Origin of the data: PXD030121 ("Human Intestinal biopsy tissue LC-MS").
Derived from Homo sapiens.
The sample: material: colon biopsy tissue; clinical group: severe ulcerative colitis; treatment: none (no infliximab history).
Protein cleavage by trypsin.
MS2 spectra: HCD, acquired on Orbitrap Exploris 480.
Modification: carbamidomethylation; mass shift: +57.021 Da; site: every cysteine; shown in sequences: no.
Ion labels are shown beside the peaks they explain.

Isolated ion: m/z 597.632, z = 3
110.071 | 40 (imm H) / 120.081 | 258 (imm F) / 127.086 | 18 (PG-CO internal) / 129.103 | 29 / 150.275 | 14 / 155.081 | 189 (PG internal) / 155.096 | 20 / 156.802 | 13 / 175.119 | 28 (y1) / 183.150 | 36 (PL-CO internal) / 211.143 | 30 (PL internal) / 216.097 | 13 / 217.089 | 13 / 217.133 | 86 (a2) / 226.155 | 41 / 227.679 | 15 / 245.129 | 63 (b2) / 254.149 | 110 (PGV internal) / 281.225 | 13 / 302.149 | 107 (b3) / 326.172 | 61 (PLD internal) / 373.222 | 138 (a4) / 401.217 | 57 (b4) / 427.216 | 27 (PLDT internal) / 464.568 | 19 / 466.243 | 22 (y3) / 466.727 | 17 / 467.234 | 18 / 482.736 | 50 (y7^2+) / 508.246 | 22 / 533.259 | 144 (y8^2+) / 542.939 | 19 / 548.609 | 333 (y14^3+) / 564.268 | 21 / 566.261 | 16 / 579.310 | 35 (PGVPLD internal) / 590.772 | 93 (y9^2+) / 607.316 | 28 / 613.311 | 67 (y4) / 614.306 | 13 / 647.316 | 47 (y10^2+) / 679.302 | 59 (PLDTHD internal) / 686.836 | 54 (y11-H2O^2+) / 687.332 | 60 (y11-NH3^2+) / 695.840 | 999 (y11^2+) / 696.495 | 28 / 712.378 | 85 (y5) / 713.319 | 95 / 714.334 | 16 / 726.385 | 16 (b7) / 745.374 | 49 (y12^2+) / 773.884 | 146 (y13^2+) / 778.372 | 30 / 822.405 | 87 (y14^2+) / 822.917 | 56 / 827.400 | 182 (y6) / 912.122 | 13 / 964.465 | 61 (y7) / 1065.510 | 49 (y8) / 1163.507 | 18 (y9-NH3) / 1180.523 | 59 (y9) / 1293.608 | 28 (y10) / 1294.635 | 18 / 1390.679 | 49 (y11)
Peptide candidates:
1. FPGVPLDTHDVFQYR (high)
Chemical formula: C84H119N21O23 | Theoretical neutral mass: 1789.8788 Da | Intensity explained: 87% | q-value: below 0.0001 | Species: Homo sapiens | Neutral mass: 1789.874 Da | Order not shown by the fragments: Q13-Y14